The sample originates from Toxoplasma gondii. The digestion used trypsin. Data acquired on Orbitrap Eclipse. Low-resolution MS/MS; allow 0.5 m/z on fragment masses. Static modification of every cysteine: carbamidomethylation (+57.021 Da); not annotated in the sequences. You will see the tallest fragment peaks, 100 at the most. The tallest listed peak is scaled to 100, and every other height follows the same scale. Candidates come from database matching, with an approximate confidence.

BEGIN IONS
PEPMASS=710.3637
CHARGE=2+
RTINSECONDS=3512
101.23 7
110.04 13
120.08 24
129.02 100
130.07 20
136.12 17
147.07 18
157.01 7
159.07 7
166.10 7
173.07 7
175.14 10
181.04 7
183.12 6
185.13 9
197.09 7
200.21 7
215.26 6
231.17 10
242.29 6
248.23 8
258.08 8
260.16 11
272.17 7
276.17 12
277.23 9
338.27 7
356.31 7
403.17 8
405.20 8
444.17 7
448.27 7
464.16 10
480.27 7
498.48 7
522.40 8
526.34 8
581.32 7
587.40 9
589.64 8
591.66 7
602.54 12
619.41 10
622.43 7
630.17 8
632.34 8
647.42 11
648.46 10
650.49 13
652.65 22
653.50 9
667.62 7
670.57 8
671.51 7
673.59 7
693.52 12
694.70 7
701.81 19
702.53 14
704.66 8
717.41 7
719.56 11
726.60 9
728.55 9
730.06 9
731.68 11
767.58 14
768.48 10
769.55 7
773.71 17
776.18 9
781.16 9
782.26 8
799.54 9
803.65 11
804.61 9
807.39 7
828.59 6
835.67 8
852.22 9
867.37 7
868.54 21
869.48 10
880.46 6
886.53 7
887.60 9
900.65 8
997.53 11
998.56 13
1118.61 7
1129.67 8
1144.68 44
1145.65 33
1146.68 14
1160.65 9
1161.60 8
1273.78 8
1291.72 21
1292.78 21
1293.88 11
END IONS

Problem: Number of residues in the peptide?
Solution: 12 residues.

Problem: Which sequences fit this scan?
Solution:
* KFFETDSTGFLK (confidence 99%)

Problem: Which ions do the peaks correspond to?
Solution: 101.23 a1+, 120.08 immonium F, 129.02 y1-H2O+, 147.07 y1+, 242.29 y2-H2O+, 248.23 a2+, 260.16 y2+, 276.17 b2+, 405.20 b3-H2O+, 464.16 y4+, 652.65 y6+, 767.58 y7+, 868.54 y8+, 869.48 y8+ M+1, 997.53 y9+, 1144.68 y10+, 1145.65 y10+ M+1, 1160.65 b10+, 1161.60 b10+ M+1, 1273.78 b11+, 1291.72 y11+, 1292.78 y11+ M+1

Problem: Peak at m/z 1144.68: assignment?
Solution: m/z 1144.68 = y10+; the last 10 residues (FETDSTGFLK), charge 1+.

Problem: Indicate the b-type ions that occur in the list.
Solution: b2, b10 and b11.

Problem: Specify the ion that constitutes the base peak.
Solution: The ion at m/z 129.02 is y1-H2O+, corresponding to the last residue (K), charge 1+ after loss of water.